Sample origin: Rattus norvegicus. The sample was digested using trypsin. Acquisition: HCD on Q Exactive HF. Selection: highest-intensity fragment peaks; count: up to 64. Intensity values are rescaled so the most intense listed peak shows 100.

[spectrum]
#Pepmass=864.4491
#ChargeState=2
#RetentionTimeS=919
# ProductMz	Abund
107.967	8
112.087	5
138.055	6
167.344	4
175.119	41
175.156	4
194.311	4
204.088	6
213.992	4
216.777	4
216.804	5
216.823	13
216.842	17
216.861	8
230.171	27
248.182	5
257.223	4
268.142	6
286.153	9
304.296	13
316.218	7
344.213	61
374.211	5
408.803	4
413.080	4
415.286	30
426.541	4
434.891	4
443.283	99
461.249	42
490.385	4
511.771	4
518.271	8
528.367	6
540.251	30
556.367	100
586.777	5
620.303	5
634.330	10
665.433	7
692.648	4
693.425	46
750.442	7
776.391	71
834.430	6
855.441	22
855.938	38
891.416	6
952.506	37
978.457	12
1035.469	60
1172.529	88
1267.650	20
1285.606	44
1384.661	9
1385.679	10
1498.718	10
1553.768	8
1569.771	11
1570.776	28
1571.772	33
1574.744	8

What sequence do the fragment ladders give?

The precursor is at m/z 864.4491, its charge is 2+, and its neutral mass is 1726.884 Da.

Reading from the C-terminal end, the y series starts at water plus a proton (19.018):
y1 175.119: +156.101 = R
y3 374.211: +199.092 = tentatively A + Q, order unknown
y4 461.249: +87.038 = S
y 776.391: +315.142 = a gap (residues unknown)
y 891.416: +115.025 = D
y 978.457: +87.041 = S
y 1035.469: +57.012 = G
y 1172.529: +137.060 = H
y 1285.606: +113.077 = L/I
y 1384.661: +99.055 = V
Remaining mass between the last y ion and MH+: 343.23 = N with the terminal +229.16

b series, read from the N-terminus, starting from a proton (1.007):
b1 344.213: +343.206 = N with the terminal +229.16
b2 443.283: +99.070 = V
b3 556.367: +113.084 = L/I
b4 693.425: +137.058 = H
b5 750.442: +57.017 = G
b7 952.506: +202.064 = tentatively A + M, or D + S, order unknown
b 1267.650: +315.144 = a gap (residues unknown)
b 1553.768: +286.118 = a gap (residues unknown)
Last b ion to MH+ minus water: 156.11 = R

Reading, N- to C-terminus: (+229.16)-NVLHGSD[315.144]S[199.092]R (unresolved stretches are given as masses). I and L are not distinguished.

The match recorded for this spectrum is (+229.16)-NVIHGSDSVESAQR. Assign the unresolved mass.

SVE weighs 315.143, for the gap of 315.144.
AQ weighs 199.096, for the gap of 199.092.
Its calculated mass is 1726.880 Da, and the precursor gives 1726.884.

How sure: 0.99
Assigned peaks:
b3: 556.367
b2: 443.283
y11: 1172.529
y7: 776.391
b1: 344.213
y10: 1035.469
b4: 693.425
y12: 1285.606
y4: 461.249
y1: 175.119
prec-NH3²⁺: 855.938
b7: 952.506
a2: 415.286
cleaved tag: 230.171
prec-H2O²⁺: 855.441
b10: 1267.650
y9: 978.457
b10²⁺: 634.330
y13: 1384.661
y2-NH3: 286.153
b13: 1553.768
a4: 665.433
b5: 750.442
a1: 316.218
y8: 891.416
a3: 528.367
imm R-NH3: 112.087
y3: 374.211
y11²⁺: 586.777